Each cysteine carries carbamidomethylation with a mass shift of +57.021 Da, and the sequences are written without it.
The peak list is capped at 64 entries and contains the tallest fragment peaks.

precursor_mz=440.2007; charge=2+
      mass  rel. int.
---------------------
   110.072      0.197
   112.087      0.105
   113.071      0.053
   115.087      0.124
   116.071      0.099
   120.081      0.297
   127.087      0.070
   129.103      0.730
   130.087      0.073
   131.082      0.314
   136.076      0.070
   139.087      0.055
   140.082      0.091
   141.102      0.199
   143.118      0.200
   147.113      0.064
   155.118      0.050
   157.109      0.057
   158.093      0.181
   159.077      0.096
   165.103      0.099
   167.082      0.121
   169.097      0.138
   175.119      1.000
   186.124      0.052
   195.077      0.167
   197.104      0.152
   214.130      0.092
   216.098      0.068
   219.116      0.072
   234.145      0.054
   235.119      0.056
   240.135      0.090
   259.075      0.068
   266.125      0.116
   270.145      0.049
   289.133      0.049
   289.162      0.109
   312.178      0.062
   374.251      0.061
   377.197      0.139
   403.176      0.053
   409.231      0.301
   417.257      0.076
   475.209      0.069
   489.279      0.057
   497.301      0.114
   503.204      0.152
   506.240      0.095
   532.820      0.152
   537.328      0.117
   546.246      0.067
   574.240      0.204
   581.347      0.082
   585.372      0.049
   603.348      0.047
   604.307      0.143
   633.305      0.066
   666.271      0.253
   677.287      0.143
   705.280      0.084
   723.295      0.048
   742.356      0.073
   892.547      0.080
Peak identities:
175.12  y1
377.20  y3
506.24  y4
666.27  y5
214.13  b2
503.20  b4
574.24  b5
705.28  b6
157.11  y1-H2O
158.09  y1-NH3
289.13  y2-NH3
403.18  y6-NH3++
197.10  b2-NH3
475.21  a4
546.25  a5
677.29  a6
112.09  immonium R-NH3
ID: GRCEAMR
Certainty: almost certain, 99%
Calculated mass: 878.3851 Da; Error: +2.0 ppm; Bond coverage: 5 of 6; Observed mass: 878.387 Da; Residues whose order the peaks leave open: G1-R2

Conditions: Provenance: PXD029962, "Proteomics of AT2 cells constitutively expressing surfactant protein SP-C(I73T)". The sample was taken from Mus musculus. Proteomic comparison of isolated lung alveolar type 2 cells from postnatal day 21 mice. Mice carry the surfactant protein C I73T knock-in mutation, with or without AT2-specific Emc3 deletion, and are compared with controls. The aim is to see how Emc3 loss changes the proteome altered by the mutation. Sample details: strain: C57BL/6J; material: isolated lung alveolar type 2 cells; genotype: wild type (WT/CreERT). Digested with trypsin. How were the spectra acquired? On Q Exactive HF, using HCD.